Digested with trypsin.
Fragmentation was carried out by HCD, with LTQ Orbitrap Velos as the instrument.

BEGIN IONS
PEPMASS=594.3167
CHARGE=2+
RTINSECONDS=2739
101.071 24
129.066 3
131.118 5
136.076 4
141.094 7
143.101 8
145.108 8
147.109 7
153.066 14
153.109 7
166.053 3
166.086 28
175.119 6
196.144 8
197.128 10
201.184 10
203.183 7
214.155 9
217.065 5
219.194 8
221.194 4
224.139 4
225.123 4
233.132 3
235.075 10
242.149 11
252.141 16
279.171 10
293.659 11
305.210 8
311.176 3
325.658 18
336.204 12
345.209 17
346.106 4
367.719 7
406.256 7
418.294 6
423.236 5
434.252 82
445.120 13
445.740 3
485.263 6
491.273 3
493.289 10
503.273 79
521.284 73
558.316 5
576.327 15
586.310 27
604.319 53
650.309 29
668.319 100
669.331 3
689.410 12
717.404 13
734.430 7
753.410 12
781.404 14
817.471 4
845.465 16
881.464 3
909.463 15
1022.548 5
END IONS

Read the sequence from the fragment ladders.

With a charge of 2+, the precursor at m/z 594.3167 amounts to 1186.619 Da as a neutral molecule.

Reading the b ions from the N-terminus, with a proton (1.007) as the start:
b1 434.252: +433.245 = E with the terminal +304.21
b2 521.284: +87.032 = S
b3 668.319: +147.035 = M(+15.99)
b4 781.404: +113.085 = L/I
b5 909.463: +128.059 = Q
b6 1022.548: +113.085 = L/I
Difference between MH+ less water and the last b ion: 147.07 = F

So the match is (+304.21)-ESM(+15.99)IQLF, and its mass works out to 1186.621 Da. The mass differences alone cannot distinguish L from I.

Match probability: 99%
Peak annotations:
- y1, 166.09
- y2, 279.17
- b1, 434.25
- b2, 521.28
- b3, 668.32
- b4, 781.40
- b5, 909.46
- b6, 1022.55
- b2-H2O, 503.27
- b3-CH4SO, 604.32
- b3-H2O, 650.31
- b4-CH4SO, 717.40
- b5-CH4SO, 845.47
- a1, 406.26
- a2, 493.29
- a4, 753.41
- a5, 881.46
- int. IQ-CO, 214.16
- int. SM(+15.99)-H2O, 217.07
- int. SM(+15.99), 235.08
- int. IQ, 242.15
- imm(Q), 101.07
- cleaved tag, 305.21
- b3 13C, 669.33